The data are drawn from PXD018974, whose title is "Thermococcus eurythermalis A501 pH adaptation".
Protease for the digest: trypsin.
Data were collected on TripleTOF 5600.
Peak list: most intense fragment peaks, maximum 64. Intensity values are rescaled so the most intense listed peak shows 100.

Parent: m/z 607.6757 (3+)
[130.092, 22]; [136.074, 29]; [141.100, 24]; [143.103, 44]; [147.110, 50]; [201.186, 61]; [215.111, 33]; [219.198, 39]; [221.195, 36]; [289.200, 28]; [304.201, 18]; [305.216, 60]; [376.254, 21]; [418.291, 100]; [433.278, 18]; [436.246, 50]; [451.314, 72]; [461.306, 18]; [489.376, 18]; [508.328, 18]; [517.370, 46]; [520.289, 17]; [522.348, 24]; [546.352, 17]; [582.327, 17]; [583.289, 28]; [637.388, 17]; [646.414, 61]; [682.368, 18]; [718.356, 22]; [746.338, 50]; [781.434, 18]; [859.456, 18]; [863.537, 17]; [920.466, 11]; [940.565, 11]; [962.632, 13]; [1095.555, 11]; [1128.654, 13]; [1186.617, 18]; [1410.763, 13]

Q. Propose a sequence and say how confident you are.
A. (+304.21)-MM(+15.99)YIVGGNIAK(+304.21) (confidence 0.95) or (+304.21)-M(+15.99)MYIVGGNIAK(+304.21) (confidence 0.05)
Too few site-determining ions to place the modification firmly.

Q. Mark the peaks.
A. imm Y = 136.074; cleaved tag = 305.216; b1 = 436.246; y1 = 451.314; y2 = 522.348; b2 = 583.289; a3 = 718.356; b3 = 746.338; b4 = 859.456; y6 = 863.537; y7 = 962.632; b8 = 1186.617

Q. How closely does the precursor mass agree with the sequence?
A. The theoretical m/z is 607.6789, which gives an error of -5.3 ppm.

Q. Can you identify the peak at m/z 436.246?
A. m/z: 436.246 | Ion: b1 | Description: the first residue (M), charge 1+

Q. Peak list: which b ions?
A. b1, b2, b3, b4 and b8.

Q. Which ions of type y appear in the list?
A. y1, y2, y6 and y7.